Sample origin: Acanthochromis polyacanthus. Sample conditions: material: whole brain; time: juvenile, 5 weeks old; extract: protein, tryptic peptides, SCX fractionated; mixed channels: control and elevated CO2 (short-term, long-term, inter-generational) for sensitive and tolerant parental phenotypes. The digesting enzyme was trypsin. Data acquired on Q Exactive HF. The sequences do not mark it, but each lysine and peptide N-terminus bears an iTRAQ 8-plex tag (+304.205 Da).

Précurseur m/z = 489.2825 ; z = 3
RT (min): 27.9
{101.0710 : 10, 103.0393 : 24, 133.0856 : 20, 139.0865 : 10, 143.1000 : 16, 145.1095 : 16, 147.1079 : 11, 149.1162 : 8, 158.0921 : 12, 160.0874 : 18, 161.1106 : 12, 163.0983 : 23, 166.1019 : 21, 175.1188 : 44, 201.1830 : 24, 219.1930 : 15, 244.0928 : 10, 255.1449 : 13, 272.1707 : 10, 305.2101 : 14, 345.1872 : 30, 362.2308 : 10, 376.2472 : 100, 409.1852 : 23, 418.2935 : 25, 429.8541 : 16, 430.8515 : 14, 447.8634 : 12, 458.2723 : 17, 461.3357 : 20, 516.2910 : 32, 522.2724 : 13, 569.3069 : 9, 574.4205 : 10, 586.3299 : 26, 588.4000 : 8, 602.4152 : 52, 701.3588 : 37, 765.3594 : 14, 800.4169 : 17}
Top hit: ALIVDQLSM[Oxidation]R (0.99)
Modified residues: oxidation on M9 | Chemical formula: C56[13C]7H112N17[15N]O19S | Precursor error: -1.4 ppm | Cleavages seen: 6 of 9 | Measured neutral mass: 1464.826 Da
Matched peaks:
ion	m/z
b1	376.2472
b3	602.4152
y1	175.1188
y6-CH4SO	701.3588
y3-CH4SO	345.1872
y5-CH4SO	586.3299
y3	409.1852
a2	461.3357
y4-CH4SO	458.2723
y6	765.3594
cleaved tag	305.2101
y4	522.2724
y1-NH3	158.0921
a3	574.4205
Imm-Q	101.0710